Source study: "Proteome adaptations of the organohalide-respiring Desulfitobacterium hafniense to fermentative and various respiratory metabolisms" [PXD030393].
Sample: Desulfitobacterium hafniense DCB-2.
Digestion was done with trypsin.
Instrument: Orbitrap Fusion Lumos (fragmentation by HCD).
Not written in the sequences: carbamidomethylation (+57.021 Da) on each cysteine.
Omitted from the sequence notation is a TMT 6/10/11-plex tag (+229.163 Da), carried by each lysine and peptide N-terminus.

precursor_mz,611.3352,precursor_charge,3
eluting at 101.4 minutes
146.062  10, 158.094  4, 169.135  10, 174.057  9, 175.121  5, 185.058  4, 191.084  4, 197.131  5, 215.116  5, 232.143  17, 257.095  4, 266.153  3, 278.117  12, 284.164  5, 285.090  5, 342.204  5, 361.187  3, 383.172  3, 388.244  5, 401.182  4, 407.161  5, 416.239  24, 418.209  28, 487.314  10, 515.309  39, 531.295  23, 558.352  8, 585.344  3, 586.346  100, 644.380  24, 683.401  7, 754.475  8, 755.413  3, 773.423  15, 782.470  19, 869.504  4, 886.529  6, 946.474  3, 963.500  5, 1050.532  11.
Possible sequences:
* GEVAPVSW[Trp->Kynurenin]ELLGEGR, probability 90%
Modified residues: oxidation to kynurenine on W8; Formula: C78[13C]4H131N20[15N]O26; Calculated mass: 1830.9679 Da; Share of listed intensity explained: 89%; Backbone bonds with an ion: 13 of 14; Protein match: Electron transfer flavoprotein alpha/beta-subunit (Dhaf_2775, B8FX80); Location: 107-121
Peak assignments:
ion	m/z
y(1)-NH3	158.094
internal-PV-CO	169.135
y(1)	175.121
internal-PV	197.131
y(2)-NH3	215.116
y(2)	232.143
y(5)++	266.153
internal-SW[Trp->Kynurenin]	278.117
internal-PVS	284.164
y(3)	361.187
a(2)	388.244
y(4)-NH3	401.182
internal-SW[Trp->Kynurenin]E	407.161
b(2)	416.239
y(4)	418.209
a(3)	487.314
b(3)	515.309
y(5)	531.295
a(4)	558.352
b(4)	586.346
y(6)	644.380
b(5)	683.401
a(6)	754.475
y(7)-H2O	755.413
y(7)	773.423
b(6)	782.470
b(7)	869.504
y(8)-NH3	946.474
y(8)	963.500
y(9)	1050.532